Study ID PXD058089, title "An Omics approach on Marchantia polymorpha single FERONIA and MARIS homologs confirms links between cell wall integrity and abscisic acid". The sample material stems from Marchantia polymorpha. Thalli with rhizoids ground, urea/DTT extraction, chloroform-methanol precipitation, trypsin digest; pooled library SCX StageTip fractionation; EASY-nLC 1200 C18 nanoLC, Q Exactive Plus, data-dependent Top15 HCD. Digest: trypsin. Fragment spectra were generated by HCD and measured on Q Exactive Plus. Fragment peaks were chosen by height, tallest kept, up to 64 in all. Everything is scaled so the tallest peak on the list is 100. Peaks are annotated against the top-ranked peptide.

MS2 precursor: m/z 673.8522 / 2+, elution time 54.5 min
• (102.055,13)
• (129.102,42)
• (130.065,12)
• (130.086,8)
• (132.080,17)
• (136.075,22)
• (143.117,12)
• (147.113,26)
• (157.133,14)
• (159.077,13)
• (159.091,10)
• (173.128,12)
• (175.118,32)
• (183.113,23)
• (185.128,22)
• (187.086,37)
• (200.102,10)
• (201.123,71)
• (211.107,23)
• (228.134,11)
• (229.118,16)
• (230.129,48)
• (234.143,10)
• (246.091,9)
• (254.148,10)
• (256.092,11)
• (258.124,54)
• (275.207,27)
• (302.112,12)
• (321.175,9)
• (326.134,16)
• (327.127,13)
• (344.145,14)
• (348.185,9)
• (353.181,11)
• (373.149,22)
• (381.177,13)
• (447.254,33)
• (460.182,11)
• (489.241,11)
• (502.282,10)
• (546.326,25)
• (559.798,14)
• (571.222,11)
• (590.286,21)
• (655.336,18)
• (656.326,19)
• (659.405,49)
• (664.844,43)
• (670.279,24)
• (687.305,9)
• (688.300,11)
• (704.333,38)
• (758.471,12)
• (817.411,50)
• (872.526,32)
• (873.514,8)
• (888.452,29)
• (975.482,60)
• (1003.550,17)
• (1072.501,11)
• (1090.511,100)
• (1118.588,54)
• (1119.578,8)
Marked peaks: y1 147.113 | y2 275.207 | y4 447.254 | y5 546.326 | y6 659.405 | y7 758.471 | y8 872.526 | y9 1003.550 | y9^2 502.282 | y10 1118.588 | y10^2 559.798 | b2 229.118 | b3 344.145 | b6 688.300 | b10 1072.501 | y1-H2O 129.102 | y1-NH3 130.086 | b2-H2O 211.107 | b3-H2O 326.134 | b5-H2O 571.222 | b6-H2O 670.279 | a1 102.055 | a2 201.123 | parent-H2O^2 664.844 | int. VDMN 460.182
Proposed sequence: EVDMNVIVGDKK
Confidence: 0.99
PTMs: none
Formula: C57H99N15O20S
Monoisotopic mass: 1345.6912 Da
Precursor mass error: -1.0 ppm
Bond coverage: 9 of 11
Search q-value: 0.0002
Neutral mass: 1345.690 Da
Order not fixed by the main ion series: E1-V2, G9-D10